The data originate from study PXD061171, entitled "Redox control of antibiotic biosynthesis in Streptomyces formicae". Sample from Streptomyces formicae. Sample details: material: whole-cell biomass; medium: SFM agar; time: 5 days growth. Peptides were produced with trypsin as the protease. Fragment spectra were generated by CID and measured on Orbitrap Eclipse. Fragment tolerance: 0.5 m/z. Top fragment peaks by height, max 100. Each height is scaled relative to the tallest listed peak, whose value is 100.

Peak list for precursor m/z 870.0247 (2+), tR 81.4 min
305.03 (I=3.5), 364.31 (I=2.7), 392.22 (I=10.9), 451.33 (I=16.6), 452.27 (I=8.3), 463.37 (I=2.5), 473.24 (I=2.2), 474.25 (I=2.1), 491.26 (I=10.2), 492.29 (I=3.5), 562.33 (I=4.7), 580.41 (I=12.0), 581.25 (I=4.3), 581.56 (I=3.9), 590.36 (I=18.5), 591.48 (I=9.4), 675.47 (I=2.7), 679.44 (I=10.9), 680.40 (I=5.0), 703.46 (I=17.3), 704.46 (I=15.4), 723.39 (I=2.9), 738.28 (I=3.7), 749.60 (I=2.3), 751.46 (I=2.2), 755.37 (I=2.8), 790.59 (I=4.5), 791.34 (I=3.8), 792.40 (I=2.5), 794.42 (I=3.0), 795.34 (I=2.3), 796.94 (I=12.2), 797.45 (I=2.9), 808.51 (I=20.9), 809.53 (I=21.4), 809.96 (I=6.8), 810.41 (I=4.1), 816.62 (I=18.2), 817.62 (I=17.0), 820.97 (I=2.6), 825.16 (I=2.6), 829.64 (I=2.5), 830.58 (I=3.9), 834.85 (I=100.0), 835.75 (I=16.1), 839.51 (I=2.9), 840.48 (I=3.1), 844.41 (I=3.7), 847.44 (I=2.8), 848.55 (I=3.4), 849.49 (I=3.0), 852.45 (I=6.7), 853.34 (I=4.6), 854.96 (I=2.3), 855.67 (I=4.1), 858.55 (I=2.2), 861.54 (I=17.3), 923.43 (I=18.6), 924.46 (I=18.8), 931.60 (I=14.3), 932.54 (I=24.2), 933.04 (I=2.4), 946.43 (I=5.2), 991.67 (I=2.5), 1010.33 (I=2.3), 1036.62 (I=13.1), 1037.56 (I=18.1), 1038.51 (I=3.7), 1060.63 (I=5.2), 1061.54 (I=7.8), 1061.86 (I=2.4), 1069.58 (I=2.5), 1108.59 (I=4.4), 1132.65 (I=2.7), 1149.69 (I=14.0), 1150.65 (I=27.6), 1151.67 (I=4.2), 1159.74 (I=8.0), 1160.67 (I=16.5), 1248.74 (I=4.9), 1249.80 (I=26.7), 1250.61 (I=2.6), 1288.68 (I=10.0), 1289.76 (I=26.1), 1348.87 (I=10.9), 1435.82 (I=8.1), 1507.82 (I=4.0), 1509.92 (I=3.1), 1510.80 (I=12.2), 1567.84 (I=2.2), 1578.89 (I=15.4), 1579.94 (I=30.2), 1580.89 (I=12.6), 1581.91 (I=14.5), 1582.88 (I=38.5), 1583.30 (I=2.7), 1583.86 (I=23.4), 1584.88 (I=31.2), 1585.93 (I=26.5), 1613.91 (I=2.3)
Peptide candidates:
1. (+304.21)-SVVLLDEVEK(+304.21) (prob. 99%)
PTMs: a TMTpro tag on the N-terminus and a TMTpro tag on K10; Backbone bonds with an ion: 9 of 9; Organism: Streptomyces formicae; Measured neutral mass: 1738.035 Da; Termini: one end was not made by the enzyme; Residues whose order the peaks leave open: none
Annotation:
451.33	y1
580.41	y2
679.44	y3
808.51	y4
923.43	y5
1036.62	y6
1149.69	y7
1248.74	y8
392.22	b1
491.26	b2
590.36	b3
703.46	b4
816.62	b5
931.60	b6
1060.63	b7
1159.74	b8
1288.68	b9
1132.65	y7-NH3
473.24	b2-H2O
364.31	a1
463.37	a2
675.47	a4
492.29	b2 isotope
581.25	y2 isotope
591.48	b3 isotope
680.40	y3 isotope